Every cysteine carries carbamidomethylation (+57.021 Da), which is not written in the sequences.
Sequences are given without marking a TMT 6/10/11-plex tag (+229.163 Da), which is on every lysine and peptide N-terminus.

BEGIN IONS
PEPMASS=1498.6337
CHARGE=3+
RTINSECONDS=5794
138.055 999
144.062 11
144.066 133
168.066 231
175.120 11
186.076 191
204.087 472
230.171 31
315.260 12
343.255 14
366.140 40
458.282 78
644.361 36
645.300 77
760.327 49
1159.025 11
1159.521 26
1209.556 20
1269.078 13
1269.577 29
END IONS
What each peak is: none
Best candidate: no peptide assigned
Neutral mass: 4492.879 Da

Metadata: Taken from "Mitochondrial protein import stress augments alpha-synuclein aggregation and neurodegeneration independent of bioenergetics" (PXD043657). Taxonomy: Mus musculus. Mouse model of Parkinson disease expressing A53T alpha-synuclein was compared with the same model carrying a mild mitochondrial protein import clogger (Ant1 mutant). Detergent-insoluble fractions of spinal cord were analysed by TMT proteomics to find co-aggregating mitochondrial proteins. Sample conditions: material: spinal cord, Triton X-100 insoluble fraction; extract: 0.5% Triton X-100 insoluble fraction. Protein digestion was performed with trypsin. For these measurements the instrument was Orbitrap Fusion Lumos.